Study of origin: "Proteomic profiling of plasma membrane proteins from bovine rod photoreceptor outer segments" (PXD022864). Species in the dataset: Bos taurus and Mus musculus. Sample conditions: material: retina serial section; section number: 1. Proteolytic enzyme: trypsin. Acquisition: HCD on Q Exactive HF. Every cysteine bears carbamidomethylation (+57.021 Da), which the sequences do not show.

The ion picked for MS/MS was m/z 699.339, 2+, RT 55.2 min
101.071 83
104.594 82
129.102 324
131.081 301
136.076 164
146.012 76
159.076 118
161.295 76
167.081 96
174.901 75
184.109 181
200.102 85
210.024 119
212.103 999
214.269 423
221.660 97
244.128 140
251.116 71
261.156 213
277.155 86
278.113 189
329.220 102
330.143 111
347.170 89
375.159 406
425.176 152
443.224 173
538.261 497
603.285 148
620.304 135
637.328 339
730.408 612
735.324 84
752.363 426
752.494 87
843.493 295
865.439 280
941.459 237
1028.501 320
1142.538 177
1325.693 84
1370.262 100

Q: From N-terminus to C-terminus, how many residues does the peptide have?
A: 12 residues long.

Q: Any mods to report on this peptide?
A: No, nothing to report.

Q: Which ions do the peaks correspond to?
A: 538.261 [y4], 752.363 [y6], 637.328 [y5], 129.102 [y1-H2O], 1028.501 [y8], 131.081 [a2], 865.439 [y7], 261.156 [y2], 1142.538 [y9], 136.076 [Imm-Y], 244.128 [y2-NH3], 620.304 [y10^2+], 159.076 [b2], 735.324 [y6-NH3]

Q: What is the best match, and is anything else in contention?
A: SAPNYLDVYNNK (99%)

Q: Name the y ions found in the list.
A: y2, y4, y5, y6, y7, y8, y9 and y10.

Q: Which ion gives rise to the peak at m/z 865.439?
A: The peak at m/z 865.439 is assigned to y7, which represents the last 7 residues (LDVYNNK), charge 1+.